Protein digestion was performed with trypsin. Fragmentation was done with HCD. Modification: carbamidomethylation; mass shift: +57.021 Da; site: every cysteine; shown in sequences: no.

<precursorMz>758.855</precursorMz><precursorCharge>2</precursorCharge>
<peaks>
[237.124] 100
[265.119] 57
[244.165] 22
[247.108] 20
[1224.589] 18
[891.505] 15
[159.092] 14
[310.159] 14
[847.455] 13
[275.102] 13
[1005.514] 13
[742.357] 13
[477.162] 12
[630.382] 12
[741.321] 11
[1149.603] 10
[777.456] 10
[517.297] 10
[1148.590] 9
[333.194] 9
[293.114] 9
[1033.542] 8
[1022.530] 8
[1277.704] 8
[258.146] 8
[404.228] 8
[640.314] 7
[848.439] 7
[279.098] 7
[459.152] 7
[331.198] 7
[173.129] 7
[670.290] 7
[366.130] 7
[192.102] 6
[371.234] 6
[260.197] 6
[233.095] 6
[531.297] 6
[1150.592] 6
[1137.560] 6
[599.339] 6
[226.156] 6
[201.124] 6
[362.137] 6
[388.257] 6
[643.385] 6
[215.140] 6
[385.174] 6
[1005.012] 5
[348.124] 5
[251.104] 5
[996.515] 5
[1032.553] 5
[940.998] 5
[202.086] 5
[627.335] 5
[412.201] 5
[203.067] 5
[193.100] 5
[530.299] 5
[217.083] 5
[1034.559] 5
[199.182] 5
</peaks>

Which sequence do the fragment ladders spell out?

Precursor record: m/z 758.855 | charge 2+ | neutral mass 1515.695 Da.

Take water plus a proton (19.018) as the start and read the y series from the C-terminus:
y2 260.197: +241.179 = possibly K + L/I (order not shown)
y3 388.257: +128.060 = Q
y4 517.297: +129.040 = E
y5 630.382: +113.085 = L/I
y6 777.456: +147.074 = F
y7 891.505: +114.049 = N
y8 1022.530: +131.025 = M
y9 1137.560: +115.030 = D
y10 1224.589: +87.029 = S
Last y ion to MH+: 292.11 = possibly E + Y (order not shown)

Together the steps give [gap 292.11]SDMNFLEQ[gap 241.179], with each open stretch written as its mass. L = Leu or Ile.

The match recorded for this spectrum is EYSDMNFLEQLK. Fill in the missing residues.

EY weighs 292.106, for the gap of 292.11.
LK weighs 241.179, for the gap of 241.179.
Peptide mass: 1515.692 Da (calculated).

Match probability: 0.99
Peak annotations:
260.20: y2
388.26: y3
517.30: y4
630.38: y5
777.46: y6
891.51: y7
1022.53: y8
1137.56: y9
1224.59: y10
293.11: b2
371.23: y3-NH3
1005.51: y8-NH3
275.10: b2-H2O
362.14: b3-H2O
477.16: b4-H2O
265.12: a2
366.13: int. YSD